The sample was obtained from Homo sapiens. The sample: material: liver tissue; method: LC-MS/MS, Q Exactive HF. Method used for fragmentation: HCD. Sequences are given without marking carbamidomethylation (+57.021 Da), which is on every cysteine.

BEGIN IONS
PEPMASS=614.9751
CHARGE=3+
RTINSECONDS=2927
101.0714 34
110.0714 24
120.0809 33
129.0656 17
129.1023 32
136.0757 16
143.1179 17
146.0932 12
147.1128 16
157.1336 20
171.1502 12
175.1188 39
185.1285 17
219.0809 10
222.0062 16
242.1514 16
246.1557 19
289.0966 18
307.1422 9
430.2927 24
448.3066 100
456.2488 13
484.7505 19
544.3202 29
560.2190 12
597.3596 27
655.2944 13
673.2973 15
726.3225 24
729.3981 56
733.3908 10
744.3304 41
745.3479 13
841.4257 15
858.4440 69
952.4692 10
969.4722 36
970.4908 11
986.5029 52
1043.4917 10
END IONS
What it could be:
* QCPSSLAIQENANALAR, 0.99
Modifications: only the fixed ones; Share of listed intensity explained: 54%; Source protein: Fructose-bisphosphate aldolase B (ALDOB, P05062); Organism: Homo sapiens; Order taken from the database: Q1-C2, P3-S5, N11-A12, N13-L15
Ions assigned:
  175.1188 y1
  246.1557 y2
  544.3202 y5
  729.3981 y7
  858.4440 y8
  986.5029 y9
  289.0966 b2
  560.2190 b5
  673.2973 b6
  744.3304 b7
  969.4722 y9-17
  484.7505 y9-18(2+)
  726.3225 b7-18
  101.0714 a1
  157.1336 internal LA-28
  185.1285 internal LA
  242.1514 internal IQ
  456.2488 internal PSSLA